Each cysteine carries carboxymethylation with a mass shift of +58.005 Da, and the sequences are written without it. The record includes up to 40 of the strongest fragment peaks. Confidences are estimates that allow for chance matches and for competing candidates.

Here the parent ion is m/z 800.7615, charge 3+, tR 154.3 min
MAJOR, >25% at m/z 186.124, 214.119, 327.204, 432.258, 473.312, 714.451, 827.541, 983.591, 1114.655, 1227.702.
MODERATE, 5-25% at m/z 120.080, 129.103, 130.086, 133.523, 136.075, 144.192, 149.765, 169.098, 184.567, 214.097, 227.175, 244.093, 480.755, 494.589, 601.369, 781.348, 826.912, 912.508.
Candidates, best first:
#1 NVILEVNEDM[Oxidation]LSEALIQNLVK | 0.90
Chemical formula: C104H178N26O36S
Monoisotopic mass: 2399.2618 Da
Explained intensity: 60%
Cleavages seen: 7 of 20
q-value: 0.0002
Protein match: Protein diaphanous homolog 2 (DIAPH2, O60879)
Position in protein: 733-753
Measured neutral mass: 2399.263 Da
Interpreted peaks:
473.312: y4
601.369: y5 +Q
714.451: y6 +I
827.541: y7 +L
1114.655: y10 +SEA
214.119: b2 +NV
327.204: b3 +I
129.103: y1-H2O
130.086: y1-NH3
186.124: a2
227.175: internal IL
244.093: internal NE

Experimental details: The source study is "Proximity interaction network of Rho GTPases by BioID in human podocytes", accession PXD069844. This sample is of Homo sapiens origin. Experimental condition: material: immortalized podocytes, streptavidin pulldown. Digest: trypsin. The mass spectrometer used for acquisition was Orbitrap Fusion.